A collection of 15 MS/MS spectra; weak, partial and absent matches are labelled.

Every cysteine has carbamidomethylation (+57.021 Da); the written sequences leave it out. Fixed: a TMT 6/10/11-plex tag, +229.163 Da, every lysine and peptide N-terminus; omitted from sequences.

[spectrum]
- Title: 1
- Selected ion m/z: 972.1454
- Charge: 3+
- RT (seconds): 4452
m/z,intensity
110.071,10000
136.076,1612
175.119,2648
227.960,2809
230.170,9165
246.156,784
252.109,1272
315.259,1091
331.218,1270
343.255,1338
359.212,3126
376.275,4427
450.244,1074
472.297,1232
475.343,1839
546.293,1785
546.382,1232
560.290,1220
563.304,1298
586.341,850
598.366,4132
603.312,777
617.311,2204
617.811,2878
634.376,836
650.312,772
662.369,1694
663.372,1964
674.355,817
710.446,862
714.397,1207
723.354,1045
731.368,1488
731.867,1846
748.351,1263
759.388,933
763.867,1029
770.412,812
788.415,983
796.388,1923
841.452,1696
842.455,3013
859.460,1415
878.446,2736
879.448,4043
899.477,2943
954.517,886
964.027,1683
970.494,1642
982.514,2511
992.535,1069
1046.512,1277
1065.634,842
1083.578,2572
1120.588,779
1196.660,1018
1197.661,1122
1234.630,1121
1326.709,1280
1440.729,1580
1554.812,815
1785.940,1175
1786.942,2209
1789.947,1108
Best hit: IENQQGM[+15.9949]HNLDEIIEAGDGIM[+15.9949]VAR
Est. probability: 0.90
Marked peaks: 110.071: Imm-H | 175.119: y1 | 230.170: whole tag | 246.156: y2 | 315.259: a1 | 343.255: b1 | 472.297: b2 | 586.341: b3 | 598.366: y6-CH4SO | 662.369: y6 | 714.397: b4 | 759.388: y7-H2O | 770.412: y8-CH4SO | 841.452: y9-CH4SO | 842.455: b5 | 899.477: b6 | 970.494: y10-CH4SO | 982.514: b7-CH4SO | 1046.512: b7 | 1083.578: y11-CH4SO | 1196.660: y12-CH4SO | 1197.661: y12-CH4SO isotope | 1440.729: y14-CH4SO

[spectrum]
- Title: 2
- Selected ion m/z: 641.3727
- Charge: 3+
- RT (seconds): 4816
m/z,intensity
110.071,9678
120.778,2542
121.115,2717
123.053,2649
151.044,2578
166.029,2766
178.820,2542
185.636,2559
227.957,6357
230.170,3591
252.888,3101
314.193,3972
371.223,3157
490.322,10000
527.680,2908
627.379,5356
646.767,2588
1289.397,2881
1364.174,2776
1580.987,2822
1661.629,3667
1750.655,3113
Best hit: IFHLQIQEEGLLPR
Est. probability: 0.35
Could also be: IFHLQIQEGELLPR [0.20]
Marked peaks (best match): 110.071: Imm-H | 230.170: whole tag | 314.193: b3(2+) | 490.322: b2 | 627.379: b3

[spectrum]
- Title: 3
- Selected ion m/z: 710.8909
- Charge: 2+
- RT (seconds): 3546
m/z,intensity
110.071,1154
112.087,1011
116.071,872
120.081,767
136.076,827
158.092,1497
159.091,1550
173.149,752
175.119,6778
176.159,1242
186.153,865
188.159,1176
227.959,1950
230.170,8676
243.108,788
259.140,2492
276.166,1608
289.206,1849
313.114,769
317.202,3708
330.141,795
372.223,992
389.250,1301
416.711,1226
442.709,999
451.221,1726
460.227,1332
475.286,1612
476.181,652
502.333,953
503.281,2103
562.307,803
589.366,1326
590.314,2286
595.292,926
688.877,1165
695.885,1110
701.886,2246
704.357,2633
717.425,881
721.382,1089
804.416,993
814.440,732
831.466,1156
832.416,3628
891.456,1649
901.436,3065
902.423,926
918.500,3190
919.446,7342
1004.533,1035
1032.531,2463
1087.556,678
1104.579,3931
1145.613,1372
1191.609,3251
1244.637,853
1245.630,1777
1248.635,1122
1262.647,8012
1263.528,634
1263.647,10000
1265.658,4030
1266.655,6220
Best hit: SWSNQSILTR
Est. probability: 0.99
Marked peaks: 112.087: Imm-R-NH3 | 158.092: y1-NH3 | 159.091: Imm-W | 175.119: y1 | 230.170: whole tag | 243.108: int(NQ) | 259.140: y2-NH3 | 276.166: y2 | 289.206: a1 | 317.202: b1 | 330.141: int(SNQ) | 372.223: y3-NH3 | 389.250: y3 | 475.286: a2 | 502.333: y4 | 503.281: b2 | 589.366: y5 | 590.314: b3 | 701.886: precursor-H2O(2+) | 704.357: b4 | 717.425: y6 | 804.416: a5 | 814.440: y7-NH3 | 831.466: y7 | 832.416: b5 | 891.456: a6 | 901.436: b6-H2O | 902.423: b6-NH3 | 918.500: y8 | 919.446: b6 | 1004.533: a7 | 1032.531: b7 | 1087.556: y9-NH3 | 1104.579: y9 | 1145.613: b8

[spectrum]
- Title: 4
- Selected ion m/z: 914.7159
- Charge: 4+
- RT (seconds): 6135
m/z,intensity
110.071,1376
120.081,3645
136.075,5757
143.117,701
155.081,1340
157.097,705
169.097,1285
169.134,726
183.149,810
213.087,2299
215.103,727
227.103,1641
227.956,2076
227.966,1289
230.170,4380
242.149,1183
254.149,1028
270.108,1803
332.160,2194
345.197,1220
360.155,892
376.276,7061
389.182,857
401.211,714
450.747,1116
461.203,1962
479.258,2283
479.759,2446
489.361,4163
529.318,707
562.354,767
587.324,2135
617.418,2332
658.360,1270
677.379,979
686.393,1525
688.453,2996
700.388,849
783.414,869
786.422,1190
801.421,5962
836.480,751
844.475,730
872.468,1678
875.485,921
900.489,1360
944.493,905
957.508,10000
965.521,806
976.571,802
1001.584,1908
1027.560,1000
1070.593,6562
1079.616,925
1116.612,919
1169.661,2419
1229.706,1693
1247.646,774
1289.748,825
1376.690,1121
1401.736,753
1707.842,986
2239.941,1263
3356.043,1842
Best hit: DLEVDVGLVYSLGPDFPAYEMDSPEAQIK
Est. probability: 0.99
Marked peaks: 120.081: Imm-F | 136.075: Imm-Y | 155.081: int(GP) | 157.097: int(VG) | 169.097: int(PA) | 213.087: int(PD) | 215.103: int(VD) | 227.103: int(PE) | 230.170: whole tag | 242.149: int(QI) | 270.108: int(GPD) | 332.160: int(PAY) | 345.197: b1 | 360.155: int(PDF) | 376.276: y1 | 461.203: int(PAYE) | 489.361: y2 | 587.324: b3 | 617.418: y3 | 686.393: b4 | 688.453: y4 | 783.414: b5-H2O | 801.421: b5 | 900.489: b6 | 957.508: b7 | 1001.584: y7 | 1070.593: b8 | 1116.612: y8 | 1169.661: b9 | 1247.646: y9 | 1376.690: y10 | 1401.736: b11-H2O | 1707.842: y13

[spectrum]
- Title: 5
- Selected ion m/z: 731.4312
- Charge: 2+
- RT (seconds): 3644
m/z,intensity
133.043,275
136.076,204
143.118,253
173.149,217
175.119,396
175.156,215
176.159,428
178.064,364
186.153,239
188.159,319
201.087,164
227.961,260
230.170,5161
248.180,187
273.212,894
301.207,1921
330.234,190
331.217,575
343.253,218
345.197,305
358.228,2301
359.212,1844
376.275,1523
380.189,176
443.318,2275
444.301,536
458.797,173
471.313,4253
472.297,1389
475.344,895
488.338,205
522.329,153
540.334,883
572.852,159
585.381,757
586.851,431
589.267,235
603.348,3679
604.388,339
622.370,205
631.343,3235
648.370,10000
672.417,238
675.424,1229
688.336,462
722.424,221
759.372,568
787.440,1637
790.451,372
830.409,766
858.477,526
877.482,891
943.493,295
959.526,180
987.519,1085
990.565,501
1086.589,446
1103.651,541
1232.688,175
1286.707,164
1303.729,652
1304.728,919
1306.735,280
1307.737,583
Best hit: ELLSDAEVK
Est. probability: 0.99
Marked peaks: 230.170: whole tag | 331.217: a1 | 359.212: b1 | 376.275: y1 | 444.301: a2 | 472.297: b2 | 475.344: y2 | 585.381: b3 | 604.388: y3 | 672.417: b4 | 675.424: y4 | 722.424: precursor-H2O(2+) | 787.440: b5 | 790.451: y5 | 858.477: b6 | 877.482: y6 | 959.526: a7 | 987.519: b7 | 990.565: y7 | 1086.589: b8 | 1103.651: y8

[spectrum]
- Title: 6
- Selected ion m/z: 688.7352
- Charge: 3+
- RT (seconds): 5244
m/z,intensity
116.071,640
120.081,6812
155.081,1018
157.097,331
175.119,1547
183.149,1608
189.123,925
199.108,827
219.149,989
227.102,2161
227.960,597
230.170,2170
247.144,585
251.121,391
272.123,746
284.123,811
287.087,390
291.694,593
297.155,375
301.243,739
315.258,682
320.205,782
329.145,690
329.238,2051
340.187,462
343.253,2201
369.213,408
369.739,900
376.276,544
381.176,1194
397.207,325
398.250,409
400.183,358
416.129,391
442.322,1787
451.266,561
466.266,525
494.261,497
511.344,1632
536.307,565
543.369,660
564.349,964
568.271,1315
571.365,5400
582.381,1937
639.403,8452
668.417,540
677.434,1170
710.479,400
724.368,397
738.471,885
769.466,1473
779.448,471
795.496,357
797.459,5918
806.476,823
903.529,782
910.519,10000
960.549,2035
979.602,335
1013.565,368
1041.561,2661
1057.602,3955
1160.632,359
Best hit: VIEPEPIPGPEIIYLR
Est. probability: 0.99
Marked peaks: 175.119: y1 | 230.170: whole tag | 284.123: int(GPE) | 301.243: a1 | 329.238: b1 | 340.187: int(IEP) | 381.176: int(PGPE) | 397.207: int(GPEI) | 442.322: b2 | 451.266: y3 | 494.261: int(PGPEI) | 543.369: a3 | 564.349: y4 | 571.365: b3 | 668.417: b4 | 677.434: y5 | 769.466: a5 | 779.448: b5-H2O | 797.459: b5 | 806.476: y6 | 903.529: y7 | 960.549: y8 | 1057.602: y9

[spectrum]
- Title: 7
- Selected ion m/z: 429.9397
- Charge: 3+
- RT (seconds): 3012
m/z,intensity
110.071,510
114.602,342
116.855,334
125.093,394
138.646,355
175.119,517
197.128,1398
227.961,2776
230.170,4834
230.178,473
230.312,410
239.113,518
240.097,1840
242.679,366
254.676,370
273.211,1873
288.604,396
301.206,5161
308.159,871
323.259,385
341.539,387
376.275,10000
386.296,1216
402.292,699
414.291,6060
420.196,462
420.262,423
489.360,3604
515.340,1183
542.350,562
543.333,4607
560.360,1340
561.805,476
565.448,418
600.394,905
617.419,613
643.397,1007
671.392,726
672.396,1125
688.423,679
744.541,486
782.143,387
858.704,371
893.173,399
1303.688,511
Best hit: ALEQQIK
Est. probability: 0.99
Marked peaks: 230.170: whole tag | 273.211: a1 | 301.206: b1 | 376.275: y1 | 386.296: a2 | 414.291: b2 | 489.360: y2 | 515.340: a3 | 543.333: b3 | 600.394: y3-NH3 | 617.419: y3 | 643.397: a4 | 671.392: b4

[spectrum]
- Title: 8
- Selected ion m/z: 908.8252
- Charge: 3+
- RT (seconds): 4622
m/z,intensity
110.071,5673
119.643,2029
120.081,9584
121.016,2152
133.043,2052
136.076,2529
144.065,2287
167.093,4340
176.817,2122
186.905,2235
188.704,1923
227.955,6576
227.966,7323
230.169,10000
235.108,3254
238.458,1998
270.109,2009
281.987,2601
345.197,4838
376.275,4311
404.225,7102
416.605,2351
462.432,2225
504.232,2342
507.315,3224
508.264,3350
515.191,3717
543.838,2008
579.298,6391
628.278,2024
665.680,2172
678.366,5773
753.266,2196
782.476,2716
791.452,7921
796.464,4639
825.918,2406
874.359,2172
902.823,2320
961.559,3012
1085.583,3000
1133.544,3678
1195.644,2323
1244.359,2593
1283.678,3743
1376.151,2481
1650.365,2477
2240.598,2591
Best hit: DYAVLVALCKPTSELSDTQR
Est. probability: 0.90
Marked peaks: 133.043: Imm-C(cam) | 136.076: Imm-Y | 230.169: whole tag | 345.197: b1 | 404.225: y3 | 508.264: b2 | 579.298: b3 | 678.366: b4 | 791.452: b5 | 796.464: b10(2+) | 825.918: y12(2+) | 902.823: precursor-H2O(3+) | 961.559: b7 | 1133.544: y10

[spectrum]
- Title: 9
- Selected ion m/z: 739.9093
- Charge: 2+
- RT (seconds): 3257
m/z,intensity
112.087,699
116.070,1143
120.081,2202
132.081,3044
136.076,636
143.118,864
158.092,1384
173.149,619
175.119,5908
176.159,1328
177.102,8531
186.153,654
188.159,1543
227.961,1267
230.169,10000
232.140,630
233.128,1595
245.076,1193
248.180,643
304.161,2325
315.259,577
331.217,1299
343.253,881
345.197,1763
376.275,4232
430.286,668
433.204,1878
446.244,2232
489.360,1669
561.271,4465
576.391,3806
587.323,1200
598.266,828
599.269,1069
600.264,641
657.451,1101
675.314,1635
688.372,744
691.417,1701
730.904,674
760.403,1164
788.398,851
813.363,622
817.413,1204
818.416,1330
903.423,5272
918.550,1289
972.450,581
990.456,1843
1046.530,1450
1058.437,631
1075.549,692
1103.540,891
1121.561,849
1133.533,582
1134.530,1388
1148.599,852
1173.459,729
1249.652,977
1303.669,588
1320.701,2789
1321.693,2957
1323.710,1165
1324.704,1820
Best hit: TDDNLDSLK
Est. probability: 0.99
Marked peaks: 230.169: whole tag | 331.217: b1 | 376.275: y1 | 446.244: b2 | 489.360: y2 | 561.271: b3 | 576.391: y3 | 675.314: b4 | 691.417: y4 | 730.904: precursor-H2O(2+) | 760.403: a5 | 788.398: b5 | 903.423: b6 | 918.550: y6 | 972.450: b7-H2O | 990.456: b7 | 1075.549: a8 | 1103.540: b8 | 1148.599: y8

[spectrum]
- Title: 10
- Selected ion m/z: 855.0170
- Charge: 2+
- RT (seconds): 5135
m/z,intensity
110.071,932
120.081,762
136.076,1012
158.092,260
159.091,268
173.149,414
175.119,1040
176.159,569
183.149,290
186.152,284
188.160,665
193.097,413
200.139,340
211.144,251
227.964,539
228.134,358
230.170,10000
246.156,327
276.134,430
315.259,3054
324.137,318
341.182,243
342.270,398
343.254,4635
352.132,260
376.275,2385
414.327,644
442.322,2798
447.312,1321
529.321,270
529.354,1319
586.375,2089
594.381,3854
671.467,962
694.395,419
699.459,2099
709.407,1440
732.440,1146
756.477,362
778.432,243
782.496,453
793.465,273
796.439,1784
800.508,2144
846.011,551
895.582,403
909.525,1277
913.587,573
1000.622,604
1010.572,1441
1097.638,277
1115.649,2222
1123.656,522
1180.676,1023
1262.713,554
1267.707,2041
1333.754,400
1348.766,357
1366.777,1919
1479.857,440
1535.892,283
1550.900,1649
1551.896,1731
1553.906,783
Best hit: IVSGLTLSDFAK
Est. probability: 0.99
Marked peaks: 120.081: Imm-F | 230.170: whole tag | 315.259: a1 | 343.254: b1 | 376.275: y1 | 414.327: a2 | 442.322: b2 | 447.312: y2 | 529.354: b3 | 586.375: b4 | 594.381: y3 | 671.467: a5 | 699.459: b5 | 709.407: y4 | 778.432: y5-H2O | 782.496: b6-H2O | 796.439: y5 | 800.508: b6 | 846.011: precursor-H2O(2+) | 895.582: b7-H2O | 909.525: y6 | 913.587: b7 | 1000.622: b8 | 1010.572: y7 | 1097.638: b9-H2O | 1115.649: b9 | 1123.656: y8 | 1180.676: y9 | 1262.713: b10 | 1267.707: y10 | 1333.754: b11 | 1348.766: y11-H2O | 1366.777: y11

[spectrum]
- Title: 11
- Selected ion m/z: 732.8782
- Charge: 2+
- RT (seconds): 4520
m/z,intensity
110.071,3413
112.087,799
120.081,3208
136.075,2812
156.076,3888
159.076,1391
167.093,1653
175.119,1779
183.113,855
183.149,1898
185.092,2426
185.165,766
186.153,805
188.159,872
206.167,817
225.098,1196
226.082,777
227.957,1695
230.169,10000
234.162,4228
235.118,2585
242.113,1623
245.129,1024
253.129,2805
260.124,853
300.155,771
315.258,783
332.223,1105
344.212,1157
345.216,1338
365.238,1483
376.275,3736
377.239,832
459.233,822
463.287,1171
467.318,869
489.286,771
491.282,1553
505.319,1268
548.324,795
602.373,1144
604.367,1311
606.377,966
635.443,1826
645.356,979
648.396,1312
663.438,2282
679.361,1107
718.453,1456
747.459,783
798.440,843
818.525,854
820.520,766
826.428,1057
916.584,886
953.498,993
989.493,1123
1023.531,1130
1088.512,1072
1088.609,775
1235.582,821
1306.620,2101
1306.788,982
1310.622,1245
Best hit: FTSNFYGPFR
Est. probability: 0.90
Marked peaks: 112.087: Imm-R-NH3 | 120.081: Imm-F | 136.075: Imm-Y | 175.119: y1 | 230.169: whole tag | 377.239: b1 | 459.233: y4-NH3 | 679.361: b4 | 798.440: a5 | 826.428: b5 | 989.493: b6 | 1088.512: y9

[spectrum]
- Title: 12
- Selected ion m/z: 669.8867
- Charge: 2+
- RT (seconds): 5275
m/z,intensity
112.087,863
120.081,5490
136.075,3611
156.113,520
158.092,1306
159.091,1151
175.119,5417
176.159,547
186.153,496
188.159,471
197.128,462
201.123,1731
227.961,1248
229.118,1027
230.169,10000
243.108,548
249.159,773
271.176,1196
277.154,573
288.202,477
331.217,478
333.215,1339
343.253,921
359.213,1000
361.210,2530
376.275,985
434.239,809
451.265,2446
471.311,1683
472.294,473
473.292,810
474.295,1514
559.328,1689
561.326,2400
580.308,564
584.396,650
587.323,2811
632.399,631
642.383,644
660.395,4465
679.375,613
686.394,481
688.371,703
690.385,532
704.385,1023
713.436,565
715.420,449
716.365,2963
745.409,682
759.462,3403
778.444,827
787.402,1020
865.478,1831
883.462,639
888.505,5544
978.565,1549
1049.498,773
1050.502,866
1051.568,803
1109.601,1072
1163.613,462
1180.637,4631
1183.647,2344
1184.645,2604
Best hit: MLSVVEYLR
Est. probability: 0.99
Marked peaks: 112.087: Imm-R-NH3 | 136.075: Imm-Y | 158.092: y1-NH3 | 175.119: y1 | 201.123: int(LS) | 229.118: int(VE) | 230.169: whole tag | 249.159: int(YL-CO) | 271.176: y2-NH3 | 277.154: int(YL) | 288.202: y2 | 333.215: a1 | 361.210: b1 | 434.239: y3-NH3 | 451.265: y3 | 474.295: b2 | 561.326: b3 | 580.308: y4 | 632.399: a4 | 642.383: b4-H2O | 660.395: b4 | 679.375: y5 | 759.462: b5 | 778.444: y6 | 865.478: y7 | 888.505: b6 | 978.565: y8 | 1051.568: b7

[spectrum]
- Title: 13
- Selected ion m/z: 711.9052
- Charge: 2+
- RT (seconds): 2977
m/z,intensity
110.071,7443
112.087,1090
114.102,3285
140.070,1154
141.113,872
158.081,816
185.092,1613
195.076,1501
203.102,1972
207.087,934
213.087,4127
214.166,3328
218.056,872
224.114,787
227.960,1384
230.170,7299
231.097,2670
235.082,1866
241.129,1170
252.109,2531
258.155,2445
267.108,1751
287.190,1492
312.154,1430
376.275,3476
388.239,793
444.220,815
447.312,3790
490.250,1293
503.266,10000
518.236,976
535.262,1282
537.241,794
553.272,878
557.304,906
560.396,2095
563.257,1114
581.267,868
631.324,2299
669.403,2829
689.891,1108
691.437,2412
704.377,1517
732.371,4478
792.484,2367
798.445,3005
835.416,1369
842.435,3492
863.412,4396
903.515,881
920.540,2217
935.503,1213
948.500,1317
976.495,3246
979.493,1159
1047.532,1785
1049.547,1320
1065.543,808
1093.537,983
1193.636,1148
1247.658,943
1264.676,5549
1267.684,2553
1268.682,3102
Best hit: GTDQTMLAK
Est. probability: 0.99
Marked peaks: 230.170: whole tag | 287.190: b1 | 376.275: y1 | 388.239: b2 | 447.312: y2 | 503.266: b3 | 560.396: y3 | 631.324: b4 | 691.437: y4 | 704.377: a5 | 732.371: b5 | 792.484: y5 | 835.416: a6 | 863.412: b6 | 903.515: y6-NH3 | 920.540: y6 | 948.500: a7 | 976.495: b7 | 1047.532: b8

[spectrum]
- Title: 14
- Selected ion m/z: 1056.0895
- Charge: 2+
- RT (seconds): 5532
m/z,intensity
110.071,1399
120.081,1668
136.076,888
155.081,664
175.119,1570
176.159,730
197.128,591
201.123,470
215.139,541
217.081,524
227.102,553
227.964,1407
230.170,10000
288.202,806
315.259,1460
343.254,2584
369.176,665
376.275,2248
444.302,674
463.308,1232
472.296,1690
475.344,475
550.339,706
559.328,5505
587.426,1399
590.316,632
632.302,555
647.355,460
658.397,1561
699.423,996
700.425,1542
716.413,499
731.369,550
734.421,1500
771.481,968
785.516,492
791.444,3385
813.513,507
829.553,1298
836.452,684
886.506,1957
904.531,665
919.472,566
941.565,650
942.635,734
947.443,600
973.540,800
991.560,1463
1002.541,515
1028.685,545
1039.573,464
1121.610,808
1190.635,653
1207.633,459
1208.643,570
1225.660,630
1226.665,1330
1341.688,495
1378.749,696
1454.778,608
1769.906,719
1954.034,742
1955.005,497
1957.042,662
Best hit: ITDVLDSFSLGPSSSK
Est. probability: 0.99
Marked peaks: 120.081: Imm-F | 155.081: int(GP) | 201.123: int(SL) | 217.081: int(TD) | 230.170: whole tag | 315.259: a1 | 343.254: b1 | 376.275: y1 | 444.302: b2 | 463.308: y2 | 550.339: y3 | 559.328: b3 | 658.397: b4 | 716.413: y5-H2O | 734.421: y5 | 771.481: b5 | 791.444: y6 | 886.506: b6 | 904.531: y7 | 973.540: b7 | 991.560: y8 | 1121.610: y9-NH3 | 1207.633: b9 | 1208.643: y10-NH3 | 1225.660: y10

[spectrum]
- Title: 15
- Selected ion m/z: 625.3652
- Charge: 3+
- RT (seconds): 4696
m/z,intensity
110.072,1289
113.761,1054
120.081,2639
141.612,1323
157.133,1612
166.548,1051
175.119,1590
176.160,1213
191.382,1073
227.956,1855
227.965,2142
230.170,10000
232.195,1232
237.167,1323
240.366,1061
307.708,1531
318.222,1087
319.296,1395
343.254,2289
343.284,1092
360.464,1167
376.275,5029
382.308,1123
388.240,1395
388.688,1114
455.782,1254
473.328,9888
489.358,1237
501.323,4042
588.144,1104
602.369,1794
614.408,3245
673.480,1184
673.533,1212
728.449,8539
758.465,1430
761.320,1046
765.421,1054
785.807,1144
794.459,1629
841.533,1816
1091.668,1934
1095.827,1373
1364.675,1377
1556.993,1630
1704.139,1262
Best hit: SAIINISCALEPK
Est. probability: 0.99
Marked peaks: 230.170: whole tag | 237.167: y2(2+) | 376.275: y1 | 388.240: b2 | 473.328: y2 | 501.323: b3 | 602.369: y3 | 614.408: b4 | 728.449: b5 | 841.533: b6

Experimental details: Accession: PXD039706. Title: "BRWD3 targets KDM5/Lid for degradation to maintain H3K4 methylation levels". Species sampled: Drosophila melanogaster. The study asks how the Cul4-DDB1 substrate receptor BRWD3 controls H3K4 methylation in Drosophila. Anti-HA immunoprecipitates from embryos expressing BRWD3-HA and from Oregon-R control embryos (three biological replicates each) were TMT-labelled, pooled and analysed together to find BRWD3 interactors. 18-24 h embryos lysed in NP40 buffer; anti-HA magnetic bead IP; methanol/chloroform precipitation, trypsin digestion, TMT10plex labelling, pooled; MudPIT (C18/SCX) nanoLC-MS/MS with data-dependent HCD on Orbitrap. Experimental condition: material: embryos; time: 18-24 h after egg laying; extract: anti-HA immunoprecipitation; mixed conditions: BRWD3-HA IP and Oregon-R control IP, 3 replicates each. Protease: trypsin. Spectra from Orbitrap Fusion, fragmentation method HCD.